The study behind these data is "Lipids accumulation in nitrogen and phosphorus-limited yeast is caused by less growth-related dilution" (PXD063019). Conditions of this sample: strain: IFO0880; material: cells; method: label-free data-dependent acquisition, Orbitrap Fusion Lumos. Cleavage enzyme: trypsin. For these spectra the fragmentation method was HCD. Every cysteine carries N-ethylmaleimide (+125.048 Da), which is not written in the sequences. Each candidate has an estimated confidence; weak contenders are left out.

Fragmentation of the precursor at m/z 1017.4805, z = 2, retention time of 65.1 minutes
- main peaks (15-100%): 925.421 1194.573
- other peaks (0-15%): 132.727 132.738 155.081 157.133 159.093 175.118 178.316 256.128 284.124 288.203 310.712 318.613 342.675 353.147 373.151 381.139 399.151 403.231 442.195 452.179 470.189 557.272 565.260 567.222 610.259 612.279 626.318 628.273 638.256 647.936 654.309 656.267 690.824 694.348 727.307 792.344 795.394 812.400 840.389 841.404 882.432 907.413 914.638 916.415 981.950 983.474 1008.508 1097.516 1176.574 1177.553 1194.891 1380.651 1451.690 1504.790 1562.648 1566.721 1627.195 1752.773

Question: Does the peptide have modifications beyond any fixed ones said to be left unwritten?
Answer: None to report.

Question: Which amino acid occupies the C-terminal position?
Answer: Arginine (R)

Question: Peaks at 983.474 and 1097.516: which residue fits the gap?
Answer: The step is 114.042; asparagine (N) has residue mass 114.043 and matches it.

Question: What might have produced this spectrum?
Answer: ALPGEDAWPNTSTYQDLR
How sure: confident, 99%

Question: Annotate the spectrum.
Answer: 1194.573 y(10), 925.421 y(16)^2+, 1380.651 y(11), 399.151 int PGED, 656.267 int PGEDAW, 288.203 y(2), 284.124 int PGE, 470.189 int PGEDA, 840.389 b(8), 1451.690 y(12), 882.432 y(7), 916.415 y(16)-H2O^2+, 654.309 b(7), 1566.721 y(13), 1177.553 y(10)-NH3, 1097.516 y(9), 175.118 y(1), 157.133 a(2), 694.348 y(5), 983.474 y(8), 795.394 y(6), 403.231 y(3), 1752.773 y(15), 690.824 y(11)^2+, 1176.574 y(10)-H2O, 373.151 int DAW, 155.081 int PG, 981.950 y(17)^2+, 565.260 b(6)-H2O, 159.093 Imm-W